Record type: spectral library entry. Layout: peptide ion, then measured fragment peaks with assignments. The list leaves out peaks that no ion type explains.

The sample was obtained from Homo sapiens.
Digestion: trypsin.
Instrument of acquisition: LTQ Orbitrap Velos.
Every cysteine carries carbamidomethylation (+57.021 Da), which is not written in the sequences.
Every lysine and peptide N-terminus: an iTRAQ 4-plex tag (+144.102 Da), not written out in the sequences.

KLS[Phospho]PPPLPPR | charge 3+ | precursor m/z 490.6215
Mz: 145.108; ab: 12; assignment: cleaved tag
Mz: 175.119; ab: 23; assignment: y_1+
Mz: 209.157; ab: 9; assignment: b_1++
Mz: 255.145; ab: 4; assignment: y_2-NH3+
Mz: 265.699; ab: 6; assignment: b_2++
Mz: 272.172; ab: 12; assignment: y_2+
Mz: 290.184; ab: 8; assignment: y_5++
Mz: 300.210; ab: 96; assignment: b_3-H3PO4++
Mz: 338.711; ab: 20; assignment: y_6++
Mz: 348.737; ab: 56; assignment: b_4-H3PO4++
Mz: 352.197; ab: 12; assignment: y_3-NH3+
Mz: 369.225; ab: 29; assignment: y_3+
Mz: 387.239; ab: 5; assignment: y_7++
Mz: 397.262; ab: 4; assignment: b_5-H3PO4++
Mz: 457.963; ab: 16; assignment: precursor-H3PO4+++
Mz: 482.310; ab: 9; assignment: y_4+
Mz: 579.362; ab: 100; assignment: y_5+
Mz: 599.414; ab: 32; assignment: b_3-H3PO4+
Mz: 676.414; ab: 52; assignment: y_6+
Mz: 773.469; ab: 25; assignment: y_7+
Assignment confidence: 99%

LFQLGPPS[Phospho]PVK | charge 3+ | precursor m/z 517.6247
Mz: 127.087; ab: 9; assignment: GP-CO internal
Mz: 145.109; ab: 12; assignment: cleaved tag
Mz: 155.081; ab: 6; assignment: GP internal
Mz: 167.118; ab: 1; assignment: PP-CO internal
Mz: 195.113; ab: 5; assignment: PP internal
Mz: 230.198; ab: 5; assignment: a_1+
Mz: 244.172; ab: 18; assignment: y_3++
Mz: 258.194; ab: 13; assignment: b_1+
Mz: 265.058; ab: 3; assignment: PS[Phospho] internal
Mz: 276.134; ab: 2; assignment: FQ internal
Mz: 278.683; ab: 17; assignment: y_4-H3PO4++
Mz: 291.215; ab: 43; assignment: y_1+
Mz: 327.209; ab: 2; assignment: y_5-H3PO4++
Mz: 362.111; ab: 5; assignment: PPS[Phospho] internal
Mz: 375.735; ab: 8; assignment: y_6-H3PO4++
Mz: 376.200; ab: 4; assignment: y_5++
Mz: 390.284; ab: 11; assignment: y_2+
Mz: 404.246; ab: 4; assignment: y_7-H3PO4++
Mz: 405.262; ab: 13; assignment: b_2+
Mz: 424.724; ab: 23; assignment: y_6++
Mz: 487.336; ab: 38; assignment: y_3+
Mz: 505.326; ab: 19; assignment: a_3+
Mz: 533.321; ab: 100; assignment: b_3+
Mz: 556.358; ab: 20; assignment: y_4-H3PO4+
Mz: 618.410; ab: 8; assignment: a_4+
Mz: 628.395; ab: 2; assignment: b_4-H2O+
Mz: 629.384; ab: 1; assignment: b_4-NH3+
Mz: 646.405; ab: 17; assignment: b_4+
Mz: 653.410; ab: 41; assignment: y_5-H3PO4+
Mz: 686.399; ab: 3; assignment: b_5-NH3+
Mz: 703.427; ab: 58; assignment: b_5+
Mz: 750.466; ab: 2; assignment: y_6-H3PO4+
Mz: 807.483; ab: 4; assignment: y_7-H3PO4+
Assignment confidence: 99%

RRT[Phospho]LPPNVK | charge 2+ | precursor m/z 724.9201
Mz: 145.108; ab: 35; assignment: cleaved tag
Mz: 291.215; ab: 81; assignment: y_1+
Mz: 301.197; ab: 6; assignment: y_4++
Mz: 309.157; ab: 14; assignment: PPN internal
Mz: 390.284; ab: 27; assignment: y_2+
Mz: 408.223; ab: 9; assignment: PPNV internal
Mz: 440.286; ab: 7; assignment: b_2-NH3+
Mz: 457.315; ab: 10; assignment: b_2+
Mz: 481.294; ab: 16; assignment: b_7-H3PO4++
Mz: 487.299; ab: 7; assignment: y_3-NH3+
Mz: 504.327; ab: 18; assignment: y_3+
Mz: 525.835; ab: 17; assignment: y_8-H3PO4++
Mz: 540.349; ab: 29; assignment: b_3-H3PO4+
Mz: 601.379; ab: 52; assignment: y_4+
Mz: 653.428; ab: 17; assignment: b_4-H3PO4+
Mz: 675.933; ab: 42; assignment: precursor-H3PO4++
Mz: 676.430; ab: 52; assignment: precursor-H3PO4++ iso1
Mz: 681.408; ab: 7; assignment: y_5-NH3+
Mz: 698.433; ab: 100; assignment: y_5+
Mz: 811.517; ab: 11; assignment: y_6+
Assignment confidence: 99%

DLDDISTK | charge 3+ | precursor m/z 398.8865
Mz: 145.109; ab: 5; assignment: cleaved tag
Mz: 161.092; ab: 2; assignment: ST-CO internal
Mz: 189.087; ab: 1; assignment: ST internal
Mz: 201.124; ab: 2; assignment: IS internal
Mz: 231.146; ab: 3; assignment: y_3-H2O++
Mz: 260.136; ab: 13; assignment: b_1+
Mz: 291.215; ab: 29; assignment: y_1+
Mz: 345.226; ab: 2; assignment: a_2+
Mz: 373.221; ab: 8; assignment: b_2+
Mz: 374.250; ab: 2; assignment: y_2-H2O+
Mz: 392.263; ab: 19; assignment: y_2+
Mz: 461.285; ab: 2; assignment: y_3-H2O+
Mz: 479.295; ab: 34; assignment: y_3+
Mz: 488.247; ab: 39; assignment: b_3+
Mz: 585.265; ab: 2; assignment: b_4-H2O+
Mz: 603.275; ab: 100; assignment: b_4+
Mz: 716.359; ab: 2; assignment: b_5+
Assignment confidence: 99%

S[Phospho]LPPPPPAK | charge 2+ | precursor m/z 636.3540
Mz: 145.108; ab: 28; assignment: cleaved tag
Mz: 167.118; ab: 7; assignment: PP-CO internal
Mz: 195.113; ab: 14; assignment: PP internal
Mz: 278.683; ab: 15; assignment: y_4++
Mz: 284.113; ab: 4; assignment: a_1+
Mz: 291.215; ab: 45; assignment: y_1+
Mz: 312.108; ab: 9; assignment: b_1+
Mz: 362.252; ab: 9; assignment: y_2+
Mz: 375.735; ab: 6; assignment: y_6++
Mz: 424.267; ab: 8; assignment: y_7++
Mz: 441.296; ab: 6; assignment: y_3-H2O+
Mz: 459.305; ab: 54; assignment: y_3+
Mz: 538.351; ab: 3; assignment: y_4-H2O+
Mz: 556.358; ab: 100; assignment: y_4+
Mz: 653.411; ab: 56; assignment: y_5+
Mz: 750.464; ab: 16; assignment: y_6+
Assignment confidence: 99%